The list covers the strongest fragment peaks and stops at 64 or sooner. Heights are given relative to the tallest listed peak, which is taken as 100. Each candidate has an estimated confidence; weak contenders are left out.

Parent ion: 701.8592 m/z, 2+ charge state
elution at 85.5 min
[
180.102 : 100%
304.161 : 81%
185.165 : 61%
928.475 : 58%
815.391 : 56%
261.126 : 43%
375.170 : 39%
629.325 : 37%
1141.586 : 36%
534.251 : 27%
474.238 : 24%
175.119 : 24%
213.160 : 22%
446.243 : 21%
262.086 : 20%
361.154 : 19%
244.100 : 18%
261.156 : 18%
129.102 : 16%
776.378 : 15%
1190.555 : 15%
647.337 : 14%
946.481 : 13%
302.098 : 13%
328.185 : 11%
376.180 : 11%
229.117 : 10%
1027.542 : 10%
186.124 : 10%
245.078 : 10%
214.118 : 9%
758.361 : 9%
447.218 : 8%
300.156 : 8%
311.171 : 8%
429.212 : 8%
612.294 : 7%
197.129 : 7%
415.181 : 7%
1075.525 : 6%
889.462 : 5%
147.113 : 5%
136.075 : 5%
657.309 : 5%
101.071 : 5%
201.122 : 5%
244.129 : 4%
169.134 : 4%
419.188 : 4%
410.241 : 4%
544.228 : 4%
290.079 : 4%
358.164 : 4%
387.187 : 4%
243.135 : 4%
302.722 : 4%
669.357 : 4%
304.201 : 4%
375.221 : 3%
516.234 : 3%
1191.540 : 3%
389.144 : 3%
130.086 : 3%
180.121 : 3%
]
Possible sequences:
1) VLDEGLEISADNK (99%)
Molecular formula: C59H99N15O24 | Explained intensity: 39% | Bond coverage: 11 of 12 | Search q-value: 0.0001 | Protein: Galectin (lec-4, Q9GNP5) | Residues: 103-115 | Organism: Caenorhabditis elegans
Ions assigned:
- y1-H2O, 129.102
- y1-NH3, 130.086
- y1, 147.113
- a2, 185.165
- b2, 213.160
- y2-NH3, 244.129
- y2, 261.156
- int. EGL, 300.156
- int. DEG, 302.098
- b3, 328.185
- int. LDE, 358.164
- y3, 376.180
- int. ISAD, 387.187
- int. LDEG, 415.181
- y4-H2O, 429.212
- y4, 447.218
- y5, 534.251
- y6-H2O, 629.325
- y6, 647.337
- y7-H2O, 758.361
- y7, 776.378
- y8, 889.462
- y9-H2O, 928.475
- y9, 946.481
- y10, 1075.525
- y11, 1190.555
Further peaks fit a co-eluting peptide: IM[Oxidation]NVIGEPIDER [z=2] - y1 175.119, b2 261.126, y2 304.161, b3 375.170, y3 419.188, b4 474.238, y7 815.391, y9 1027.542, y10 1141.586

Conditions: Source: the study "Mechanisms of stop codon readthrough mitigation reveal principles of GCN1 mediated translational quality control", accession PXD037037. The study covers Caenorhabditis elegans and Homo sapiens. Proteins were digested with trypsin. Fragmentation: HCD; instrument: Q Exactive HF.